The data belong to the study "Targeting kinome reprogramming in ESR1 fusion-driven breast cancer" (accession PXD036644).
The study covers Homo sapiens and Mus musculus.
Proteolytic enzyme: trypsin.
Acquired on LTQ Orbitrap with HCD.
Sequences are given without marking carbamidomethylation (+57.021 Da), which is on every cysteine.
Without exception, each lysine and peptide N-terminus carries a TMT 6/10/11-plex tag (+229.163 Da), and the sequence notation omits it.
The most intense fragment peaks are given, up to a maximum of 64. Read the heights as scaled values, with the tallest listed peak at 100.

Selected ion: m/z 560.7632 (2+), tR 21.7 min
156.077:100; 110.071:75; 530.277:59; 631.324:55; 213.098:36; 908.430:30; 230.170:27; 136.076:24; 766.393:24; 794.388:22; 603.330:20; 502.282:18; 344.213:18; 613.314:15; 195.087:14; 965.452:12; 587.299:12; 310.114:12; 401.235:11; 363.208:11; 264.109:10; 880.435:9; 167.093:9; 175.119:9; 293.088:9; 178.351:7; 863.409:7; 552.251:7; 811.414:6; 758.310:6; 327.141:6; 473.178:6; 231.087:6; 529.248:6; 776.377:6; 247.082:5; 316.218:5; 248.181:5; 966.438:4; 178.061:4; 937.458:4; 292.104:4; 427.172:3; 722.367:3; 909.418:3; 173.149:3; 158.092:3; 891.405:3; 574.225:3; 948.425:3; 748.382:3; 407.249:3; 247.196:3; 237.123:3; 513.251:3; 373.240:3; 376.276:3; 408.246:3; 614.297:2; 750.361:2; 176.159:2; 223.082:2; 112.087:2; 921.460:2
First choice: NGETYNGH [99%]
Theoretical neutral mass: 1119.5148 Da | Error: -2.6 ppm | Explained intensity: 79% | Bonds covered: 7 of 7 | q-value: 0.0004 | Specificity: one end was not made by the enzyme | Order not shown by the fragments: none
Peak assignments: 156.08 y1, 213.10 y2, 327.14 y3, 344.21 b1, 401.24 b2, 530.28 b3, 631.32 b4, 794.39 b5, 908.43 b6, 965.45 b7, 195.09 y2-H2O, 310.11 y3-NH3, 473.18 y4-NH3, 574.23 y5-NH3, 513.25 b3-NH3, 613.31 b4-H2O, 614.30 b4-NH3, 776.38 b5-H2O, 891.41 b6-NH3, 948.43 b7-NH3, 316.22 a1, 373.24 a2, 502.28 a3, 603.33 a4, 766.39 a5, 880.44 a6, 937.46 a7, 552.25 prec-NH3²⁺, 110.07 imm H, 136.08 imm Y, 230.17 tag ion